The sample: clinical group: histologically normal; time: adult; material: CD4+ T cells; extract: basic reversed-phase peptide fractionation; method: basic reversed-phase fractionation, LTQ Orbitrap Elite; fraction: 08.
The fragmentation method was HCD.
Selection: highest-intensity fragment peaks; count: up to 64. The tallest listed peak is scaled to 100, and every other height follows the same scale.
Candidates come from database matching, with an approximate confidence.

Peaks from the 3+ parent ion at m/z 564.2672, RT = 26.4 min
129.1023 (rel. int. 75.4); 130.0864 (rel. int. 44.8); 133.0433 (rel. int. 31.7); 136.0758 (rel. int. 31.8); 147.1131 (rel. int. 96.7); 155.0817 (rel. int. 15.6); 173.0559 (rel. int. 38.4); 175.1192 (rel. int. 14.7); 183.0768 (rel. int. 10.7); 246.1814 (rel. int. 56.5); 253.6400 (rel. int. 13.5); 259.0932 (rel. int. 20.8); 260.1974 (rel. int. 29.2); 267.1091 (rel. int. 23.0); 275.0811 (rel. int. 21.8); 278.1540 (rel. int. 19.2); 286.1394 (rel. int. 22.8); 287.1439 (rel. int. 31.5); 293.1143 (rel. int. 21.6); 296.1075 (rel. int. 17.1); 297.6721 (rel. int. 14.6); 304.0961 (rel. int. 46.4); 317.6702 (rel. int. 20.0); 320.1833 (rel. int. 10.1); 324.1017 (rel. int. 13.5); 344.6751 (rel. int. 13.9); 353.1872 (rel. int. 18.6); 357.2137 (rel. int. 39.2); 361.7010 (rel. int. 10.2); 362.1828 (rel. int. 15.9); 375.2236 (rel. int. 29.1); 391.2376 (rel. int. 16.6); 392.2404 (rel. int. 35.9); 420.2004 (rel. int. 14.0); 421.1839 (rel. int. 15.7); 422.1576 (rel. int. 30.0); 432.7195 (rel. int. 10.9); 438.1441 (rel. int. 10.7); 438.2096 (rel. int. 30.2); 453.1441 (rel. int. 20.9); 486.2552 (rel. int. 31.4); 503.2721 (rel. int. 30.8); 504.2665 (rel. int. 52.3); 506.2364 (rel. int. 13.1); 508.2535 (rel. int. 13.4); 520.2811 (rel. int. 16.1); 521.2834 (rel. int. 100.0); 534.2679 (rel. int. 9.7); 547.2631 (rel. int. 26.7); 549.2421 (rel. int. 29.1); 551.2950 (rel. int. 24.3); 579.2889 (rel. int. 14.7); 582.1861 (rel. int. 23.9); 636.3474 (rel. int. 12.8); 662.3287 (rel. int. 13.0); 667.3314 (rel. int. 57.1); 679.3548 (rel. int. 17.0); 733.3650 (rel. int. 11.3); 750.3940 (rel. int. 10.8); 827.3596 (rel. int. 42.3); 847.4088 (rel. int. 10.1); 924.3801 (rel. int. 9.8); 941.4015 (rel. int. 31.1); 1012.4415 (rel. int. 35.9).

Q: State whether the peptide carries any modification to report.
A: Yes - carbamylation on the N-terminus and carbamidomethylation on C8.

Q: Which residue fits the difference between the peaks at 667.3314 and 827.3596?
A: The peaks are 160.0282 apart, matching cysteine (C) with carbamidomethylation with residue mass 160.0306.

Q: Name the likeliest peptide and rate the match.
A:
1. [Carbamyl]-KHELQANC[Carbamidomethyl]YEEVK	99%

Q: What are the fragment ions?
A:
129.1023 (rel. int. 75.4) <y1-H2O>; 130.0864 (rel. int. 44.8) <y1-NH3>; 133.0433 (rel. int. 31.7) <imm. C(cam)>; 136.0758 (rel. int. 31.8) <imm. Y>; 147.1131 (rel. int. 96.7) <y1>; 155.0817 (rel. int. 15.6) <?>; 173.0559 (rel. int. 38.4) <?>; 175.1192 (rel. int. 14.7) <?>; 183.0768 (rel. int. 10.7) <?>; 246.1814 (rel. int. 56.5) <y2>; 253.6400 (rel. int. 13.5) <?>; 259.0932 (rel. int. 20.8) <int(EE)>; 260.1974 (rel. int. 29.2) <?>; 267.1091 (rel. int. 23.0) <int(HE)>; 275.0811 (rel. int. 21.8) <int(NC[Carbamidomethyl])>; 278.1540 (rel. int. 19.2) <?>; 286.1394 (rel. int. 22.8) <?>; 287.1439 (rel. int. 31.5) <?>; 293.1143 (rel. int. 21.6) <int(YE)>; 296.1075 (rel. int. 17.1) <int(C[Carbamidomethyl]Y-CO)>; 297.6721 (rel. int. 14.6) <?>; 304.0961 (rel. int. 46.4) <?>; 317.6702 (rel. int. 20.0) <?>; 320.1833 (rel. int. 10.1) <?>; 324.1017 (rel. int. 13.5) <int(C[Carbamidomethyl]Y)>; 344.6751 (rel. int. 13.9) <?>; 353.1872 (rel. int. 18.6) <?>; 357.2137 (rel. int. 39.2) <y3-H2O>; 361.7010 (rel. int. 10.2) <?>; 362.1828 (rel. int. 15.9) <?>; 375.2236 (rel. int. 29.1) <y3>; 391.2376 (rel. int. 16.6) <?>; 392.2404 (rel. int. 35.9) <?>; 420.2004 (rel. int. 14.0) <b3-H2O>; 421.1839 (rel. int. 15.7) <b3-NH3>; 422.1576 (rel. int. 30.0) <int(YEE)>; 432.7195 (rel. int. 10.9) <b7++>; 438.1441 (rel. int. 10.7) <int(NC[Carbamidomethyl]Y)>; 438.2096 (rel. int. 30.2) <b3>; 453.1441 (rel. int. 20.9) <int(C[Carbamidomethyl]YE)>; 486.2552 (rel. int. 31.4) <y4-H2O>; 503.2721 (rel. int. 30.8) <?>; 504.2665 (rel. int. 52.3) <y4>; 506.2364 (rel. int. 13.1) <?>; 508.2535 (rel. int. 13.4) <int(HELQ)>; 520.2811 (rel. int. 16.1) <?>; 521.2834 (rel. int. 100.0) <?>; 534.2679 (rel. int. 9.7) <b4-NH3>; 547.2631 (rel. int. 26.7) <?>; 549.2421 (rel. int. 29.1) <?>; 551.2950 (rel. int. 24.3) <b4>; 579.2889 (rel. int. 14.7) <?>; 582.1861 (rel. int. 23.9) <int(C[Carbamidomethyl]YEE)>; 636.3474 (rel. int. 12.8) <?>; 662.3287 (rel. int. 13.0) <b5-NH3>; 667.3314 (rel. int. 57.1) <y5>; 679.3548 (rel. int. 17.0) <b5>; 733.3650 (rel. int. 11.3) <b6-NH3>; 750.3940 (rel. int. 10.8) <b6>; 827.3596 (rel. int. 42.3) <y6>; 847.4088 (rel. int. 10.1) <b7-NH3>; 924.3801 (rel. int. 9.8) <y7-NH3>; 941.4015 (rel. int. 31.1) <y7>; 1012.4415 (rel. int. 35.9) <y8>.

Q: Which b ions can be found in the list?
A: b3, b4, b5, b6 and b7.

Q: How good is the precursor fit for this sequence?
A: Calculated m/z: 564.2666; error: +1.0 ppm.

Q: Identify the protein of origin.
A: Cofilin-1 (CFL1, P23528), residues 132 to 144.